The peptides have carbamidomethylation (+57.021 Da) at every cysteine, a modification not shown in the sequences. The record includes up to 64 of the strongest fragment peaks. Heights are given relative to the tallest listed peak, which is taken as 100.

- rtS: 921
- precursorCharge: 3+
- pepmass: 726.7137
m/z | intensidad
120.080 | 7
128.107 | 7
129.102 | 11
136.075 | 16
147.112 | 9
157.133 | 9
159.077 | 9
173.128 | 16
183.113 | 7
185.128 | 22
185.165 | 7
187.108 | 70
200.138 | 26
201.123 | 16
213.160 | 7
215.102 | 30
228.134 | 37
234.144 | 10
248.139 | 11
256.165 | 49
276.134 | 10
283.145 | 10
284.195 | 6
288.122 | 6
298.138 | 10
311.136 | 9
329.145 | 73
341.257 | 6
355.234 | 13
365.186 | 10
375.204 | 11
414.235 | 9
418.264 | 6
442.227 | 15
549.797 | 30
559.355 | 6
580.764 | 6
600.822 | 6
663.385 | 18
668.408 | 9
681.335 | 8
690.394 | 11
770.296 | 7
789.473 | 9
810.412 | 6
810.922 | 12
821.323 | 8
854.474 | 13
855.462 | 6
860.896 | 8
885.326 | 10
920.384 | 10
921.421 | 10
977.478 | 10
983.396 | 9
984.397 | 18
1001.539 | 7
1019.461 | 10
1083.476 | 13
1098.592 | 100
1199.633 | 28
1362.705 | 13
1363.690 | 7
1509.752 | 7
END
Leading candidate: DVNIVQFYTPFGEHLGTLK
ID confidence: 99%
Elemental formula: C102H152N24O29
Monoisotopic mass: 2177.1157 Da
Precursor error: +1.6 ppm
Backbone bonds with an ion: 12 of 18
Stretches of unproven order: D1-V2, V5-Q6, G12-E13, H14-L15, G16-L18
Identified fragments:
1098.592: y10
329.145: b3
187.108: a2
228.134: int NI
549.797: y10++
215.102: b2
1199.633: y11
200.138: int NI-CO
201.123: y4-NH3++
136.075: immonium Y
442.227: b4
854.474: y8
1362.705: y12
129.102: y1-H2O
375.204: int VQF
248.139: int QF-CO
276.134: int QF
668.408: y6
159.077: int GT
311.136: b3-H2O
147.112: y1
414.235: a4
681.335: int PFGEHL
1509.752: y13
213.160: int IV
120.080: immonium F
185.165: int IV-CO
1001.539: y9
418.264: y4
810.412: y14-H2O++

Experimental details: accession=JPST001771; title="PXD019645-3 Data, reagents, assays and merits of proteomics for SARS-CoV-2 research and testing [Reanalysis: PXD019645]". The sample: material: cells. The protease here was trypsin. Mass spectrometer used: Orbitrap Fusion Lumos.